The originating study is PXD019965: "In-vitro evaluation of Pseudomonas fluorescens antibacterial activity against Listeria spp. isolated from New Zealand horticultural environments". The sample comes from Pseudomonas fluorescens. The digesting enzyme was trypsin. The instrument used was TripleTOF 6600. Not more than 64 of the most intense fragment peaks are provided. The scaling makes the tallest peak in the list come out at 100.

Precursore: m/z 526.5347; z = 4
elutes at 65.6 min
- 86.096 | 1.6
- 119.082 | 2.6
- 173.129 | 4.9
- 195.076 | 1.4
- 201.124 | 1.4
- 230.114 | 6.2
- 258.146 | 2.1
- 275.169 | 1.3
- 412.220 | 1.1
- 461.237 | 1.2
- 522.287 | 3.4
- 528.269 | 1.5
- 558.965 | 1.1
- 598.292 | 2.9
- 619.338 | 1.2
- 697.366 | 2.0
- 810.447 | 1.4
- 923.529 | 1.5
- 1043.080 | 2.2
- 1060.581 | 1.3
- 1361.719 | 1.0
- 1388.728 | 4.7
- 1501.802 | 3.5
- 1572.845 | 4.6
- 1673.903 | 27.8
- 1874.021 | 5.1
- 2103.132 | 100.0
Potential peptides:
#1 TQTVTAIEQAHLLVHADQK [near certain]
PTMs: none
Molecular formula: C91H151N27O30
Calculated monoisotopic mass: 2102.1120 Da
Bond coverage: 12 of 18
Neutral mass: 2102.110 Da
Marked peaks:
86.096  imm(L/I)
230.114  b2
258.146  y2-NH3
275.169  y2
412.220  b4-H2O
461.237  y4
522.287  parent-NH3++++
598.292  y5
697.366  y6
810.447  y7
923.529  y8
1060.581  y9
1388.728  y12
1501.802  y13
1572.845  y14
1673.903  y15
1874.021  y17
2103.132  parent